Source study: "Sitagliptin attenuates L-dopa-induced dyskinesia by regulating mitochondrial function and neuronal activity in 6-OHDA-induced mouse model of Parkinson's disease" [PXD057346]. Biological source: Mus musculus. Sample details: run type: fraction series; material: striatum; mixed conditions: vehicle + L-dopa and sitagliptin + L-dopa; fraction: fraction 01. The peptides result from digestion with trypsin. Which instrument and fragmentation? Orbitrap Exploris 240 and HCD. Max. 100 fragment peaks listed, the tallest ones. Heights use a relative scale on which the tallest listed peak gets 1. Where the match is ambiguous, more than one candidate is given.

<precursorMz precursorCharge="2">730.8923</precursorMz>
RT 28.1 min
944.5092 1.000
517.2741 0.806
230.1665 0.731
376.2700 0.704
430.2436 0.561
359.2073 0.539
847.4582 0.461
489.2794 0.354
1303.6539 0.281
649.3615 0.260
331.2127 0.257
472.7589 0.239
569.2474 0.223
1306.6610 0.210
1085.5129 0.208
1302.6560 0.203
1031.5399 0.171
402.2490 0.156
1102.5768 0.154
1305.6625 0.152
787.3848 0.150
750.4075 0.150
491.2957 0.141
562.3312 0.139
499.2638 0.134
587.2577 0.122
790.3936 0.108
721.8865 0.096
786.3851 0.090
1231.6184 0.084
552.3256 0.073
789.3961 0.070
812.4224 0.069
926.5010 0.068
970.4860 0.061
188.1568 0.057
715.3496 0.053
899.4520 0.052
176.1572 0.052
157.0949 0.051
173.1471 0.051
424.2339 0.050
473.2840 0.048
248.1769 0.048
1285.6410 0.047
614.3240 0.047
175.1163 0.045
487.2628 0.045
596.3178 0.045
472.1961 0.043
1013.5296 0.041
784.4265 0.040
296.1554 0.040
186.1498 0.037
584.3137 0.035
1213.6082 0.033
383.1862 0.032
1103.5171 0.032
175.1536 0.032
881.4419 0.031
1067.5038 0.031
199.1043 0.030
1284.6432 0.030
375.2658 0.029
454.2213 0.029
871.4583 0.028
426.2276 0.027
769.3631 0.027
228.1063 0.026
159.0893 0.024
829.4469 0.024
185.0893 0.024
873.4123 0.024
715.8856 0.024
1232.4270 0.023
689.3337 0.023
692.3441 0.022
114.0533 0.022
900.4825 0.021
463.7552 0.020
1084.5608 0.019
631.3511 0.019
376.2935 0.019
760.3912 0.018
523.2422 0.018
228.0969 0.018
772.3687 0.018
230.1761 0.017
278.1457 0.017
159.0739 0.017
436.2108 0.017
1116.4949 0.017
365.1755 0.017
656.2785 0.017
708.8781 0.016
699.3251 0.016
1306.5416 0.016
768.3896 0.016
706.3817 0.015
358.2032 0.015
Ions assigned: y1 (376.2700); y2 (491.2957); y3 (562.3312); y4 (649.3615); y5 (750.4075); y6 (847.4582); y6^2 (424.2339); y7 (944.5092); y7^2 (472.7589); y8 (1031.5399); y9 (1102.5768); b1 (359.2073); b2 (430.2436); b3 (517.2741); b4 (614.3240); b6 (812.4224); b7 (899.4520); b8 (970.4860); b9 (1085.5129); y2-H2O (473.2840); y4-H2O (631.3511); y6-H2O (829.4469); y7-H2O (926.5010); y7-H2O^2 (463.7552); y8-H2O (1013.5296); y9-H2O (1084.5608); b3-H2O (499.2638); b4-H2O (596.3178); b7-H2O (881.4419); b9-H2O (1067.5038); a1 (331.2127); a2 (402.2490); a3 (489.2794); a6 (784.4265); a7 (871.4583); precursor-H2O^2 (721.8865); internal SP-CO (157.0949); internal AS (159.0739); internal SP (185.0893); internal PT (199.1043); internal PPT-H2O (278.1457); internal PPT (296.1554); internal SPPT (383.1862); internal PPTSA (454.2213); internal PTSAD (472.1961); internal PPTSAD (569.2474); tag ion (230.1665)
Proposed peptides:
* (+229.16)-EASPPTSADK(+229.16) | firm
Monoisotopic mass: 1459.7924 Da
Matched intensity: 76%
Backbone bonds with an ion: 9 of 9
Observed mass: 1459.770 Da
Order taken from the database: none